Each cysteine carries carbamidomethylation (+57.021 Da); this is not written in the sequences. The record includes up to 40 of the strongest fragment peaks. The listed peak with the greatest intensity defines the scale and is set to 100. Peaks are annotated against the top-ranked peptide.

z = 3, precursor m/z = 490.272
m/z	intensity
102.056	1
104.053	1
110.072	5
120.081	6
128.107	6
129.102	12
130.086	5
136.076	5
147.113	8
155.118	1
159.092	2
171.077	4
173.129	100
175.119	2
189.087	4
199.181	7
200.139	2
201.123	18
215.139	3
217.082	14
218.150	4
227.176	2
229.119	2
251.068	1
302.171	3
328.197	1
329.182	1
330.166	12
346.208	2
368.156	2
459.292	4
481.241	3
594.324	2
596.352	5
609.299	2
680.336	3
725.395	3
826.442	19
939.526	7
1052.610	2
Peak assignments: [(147.11, "y1"), (218.15, "y2"), (346.21, "y3"), (459.29, "y4"), (596.35, "y5"), (725.40, "y6"), (826.44, "y7"), (939.53, "y8"), (1052.61, "y9"), (201.12, "b2"), (302.17, "b3"), (129.10, "y1-H2O"), (130.09, "y1-NH3"), (200.14, "y2-H2O"), (328.20, "y3-H2O"), (329.18, "y3-NH3"), (173.13, "a2"), (189.09, "int(TD-CO)"), (199.18, "int(LI-CO)"), (215.14, "int(IT)"), (217.08, "int(TD)"), (227.18, "int(LI)"), (229.12, "int(DL)"), (330.17, "int(TDL)"), (368.16, "int(TEH)"), (481.24, "int(ITEH)"), (102.06, "imm(E)"), (110.07, "imm(H)")]
Match: TVTDLITEHLQAK (0.99)
Mods: none
Formula: C64H109N17O22
Calculated monoisotopic mass: 1467.7933 Da
Bond coverage: 11 of 12
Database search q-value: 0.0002
Order not shown by the fragments: T1-V2

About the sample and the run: The protein sample was treated with trypsin for digestion. Tandem mass spectra were obtained on Q Exactive.